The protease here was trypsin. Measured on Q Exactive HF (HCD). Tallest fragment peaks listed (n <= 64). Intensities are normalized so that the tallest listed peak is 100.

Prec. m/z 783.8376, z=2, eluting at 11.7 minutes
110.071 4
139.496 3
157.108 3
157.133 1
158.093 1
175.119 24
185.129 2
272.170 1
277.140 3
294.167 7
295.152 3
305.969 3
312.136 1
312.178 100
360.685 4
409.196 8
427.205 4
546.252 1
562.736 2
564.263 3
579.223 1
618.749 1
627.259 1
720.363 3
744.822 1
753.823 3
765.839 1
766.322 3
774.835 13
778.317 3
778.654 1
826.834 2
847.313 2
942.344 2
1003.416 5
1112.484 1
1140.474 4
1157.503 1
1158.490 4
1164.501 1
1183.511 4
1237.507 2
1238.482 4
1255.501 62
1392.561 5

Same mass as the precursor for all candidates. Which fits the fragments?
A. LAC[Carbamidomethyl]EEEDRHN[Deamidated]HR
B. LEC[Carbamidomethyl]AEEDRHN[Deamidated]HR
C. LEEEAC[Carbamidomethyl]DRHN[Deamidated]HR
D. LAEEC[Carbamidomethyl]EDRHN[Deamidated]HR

D

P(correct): 99%
Labelled peaks:
mz,ion
110.071,imm. H
157.108,y1-H2O
157.133,a2
158.093,y1-NH3
175.119,y1
185.129,b2
294.167,y2-H2O
295.152,y2-NH3
312.178,y2
409.196,y6-H2O++
427.205,y3
546.252,y4-H2O
562.736,y8++
564.263,y4
618.749,y9-NH3++
627.259,y9++
720.363,y5
774.835,parent-H2O++
847.313,b7
1003.416,b8
1112.484,a9
1140.474,b9
1238.482,b10-NH3
1255.501,b10
1392.561,b11